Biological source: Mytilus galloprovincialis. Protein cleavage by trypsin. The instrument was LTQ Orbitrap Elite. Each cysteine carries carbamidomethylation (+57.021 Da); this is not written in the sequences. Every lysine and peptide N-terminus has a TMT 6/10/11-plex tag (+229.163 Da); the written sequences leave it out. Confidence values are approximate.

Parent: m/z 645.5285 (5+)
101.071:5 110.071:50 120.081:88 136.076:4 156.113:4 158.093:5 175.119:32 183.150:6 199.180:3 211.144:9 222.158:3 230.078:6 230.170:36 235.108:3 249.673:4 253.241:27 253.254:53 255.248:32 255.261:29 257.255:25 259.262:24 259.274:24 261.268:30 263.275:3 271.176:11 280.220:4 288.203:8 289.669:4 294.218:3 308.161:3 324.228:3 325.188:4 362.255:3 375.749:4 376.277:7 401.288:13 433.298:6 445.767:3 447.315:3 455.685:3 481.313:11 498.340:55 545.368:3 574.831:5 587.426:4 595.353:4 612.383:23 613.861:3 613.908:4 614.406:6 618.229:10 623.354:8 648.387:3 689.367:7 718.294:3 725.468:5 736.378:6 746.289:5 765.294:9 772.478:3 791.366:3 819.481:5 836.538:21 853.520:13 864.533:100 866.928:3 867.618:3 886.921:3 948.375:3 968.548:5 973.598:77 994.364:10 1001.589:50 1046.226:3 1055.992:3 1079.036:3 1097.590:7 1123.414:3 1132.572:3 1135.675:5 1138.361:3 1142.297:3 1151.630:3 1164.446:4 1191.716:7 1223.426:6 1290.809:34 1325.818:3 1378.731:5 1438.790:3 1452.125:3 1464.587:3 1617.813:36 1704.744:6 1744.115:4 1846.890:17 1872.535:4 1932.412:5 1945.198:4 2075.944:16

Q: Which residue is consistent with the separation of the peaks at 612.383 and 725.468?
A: A gap of 113.085 fits leucine or isoleucine (L/I), residue mass 113.084.

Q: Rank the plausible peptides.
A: KYNHFNDGGDFGCREDQINPLLR, very high, 99%

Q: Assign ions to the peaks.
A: 175.119: y1, 288.203: y2, 401.288: y3, 498.340: y4, 249.673: y4++, 612.383: y5, 725.468: y6, 853.520: y7, 968.548: y8, 1097.590: y9, 1617.813: y13, 866.928: y14++, 1846.890: y16, 2075.944: y18, 587.426: b1, 294.218: b1++, 375.749: b2++, 864.533: b3, 1001.589: b4, 574.831: b5++, 689.367: b7++, 158.093: y1-NH3, 271.176: y2-NH3, 481.313: y4-NH3, 595.353: y5-NH3, 886.921: y15-NH3++, 836.538: a3, 973.598: a4, 183.150: PL-CO internal, 211.144: PL internal, 230.078: ND internal, 324.228: PLL internal, 325.188: INP internal, 101.071: immonium Q, 110.071: immonium H, 120.081: immonium F, 136.076: immonium Y, 230.170: whole tag

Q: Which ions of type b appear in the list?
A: b1, b2, b3, b4, b5 and b7.

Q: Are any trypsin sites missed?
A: Yes, 2; the enzyme did not cut after K1 and R14.

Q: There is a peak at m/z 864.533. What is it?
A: The ion observed at m/z 864.533 is b3. It represents the first 3 residues (KYN), charge 1+.

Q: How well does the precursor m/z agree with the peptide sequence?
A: +0.8 ppm, based on a calculated m/z of 645.5280.